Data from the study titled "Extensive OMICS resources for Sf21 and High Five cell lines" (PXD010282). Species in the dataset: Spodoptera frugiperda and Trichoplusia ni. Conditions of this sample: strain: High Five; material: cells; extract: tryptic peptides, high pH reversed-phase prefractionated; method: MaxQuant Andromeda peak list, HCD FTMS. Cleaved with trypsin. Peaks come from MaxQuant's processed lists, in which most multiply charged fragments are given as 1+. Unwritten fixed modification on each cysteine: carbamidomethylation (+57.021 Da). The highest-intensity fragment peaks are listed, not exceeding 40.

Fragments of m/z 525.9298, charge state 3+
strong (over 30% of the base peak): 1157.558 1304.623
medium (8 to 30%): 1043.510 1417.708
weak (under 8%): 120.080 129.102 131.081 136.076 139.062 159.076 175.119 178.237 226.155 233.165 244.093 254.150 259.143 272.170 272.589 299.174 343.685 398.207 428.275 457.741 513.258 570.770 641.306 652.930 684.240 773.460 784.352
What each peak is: immonium F (120.080); a2+ (131.081); b2+ (159.076); y1+ (175.119); internal NE (244.093); b3-H2O+ (254.150); y2+ (272.170); y5++ (343.685); y3+ (428.275); y7++ (457.741); y8-H2O++ (513.258); y9-NH3++ (570.770); y6-NH3+ (784.352); y8+ (1043.510); y9+ (1157.558); b11+ (1304.623); y11+ (1417.708)
Top hit: GTIFNELDEERPR 99%
PTMs: none
Intensity explained: 89%
Backbone bonds with an ion: 8 of 12
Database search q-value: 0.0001
Order not shown by the fragments: G1-T2, I3-F4, L7-D8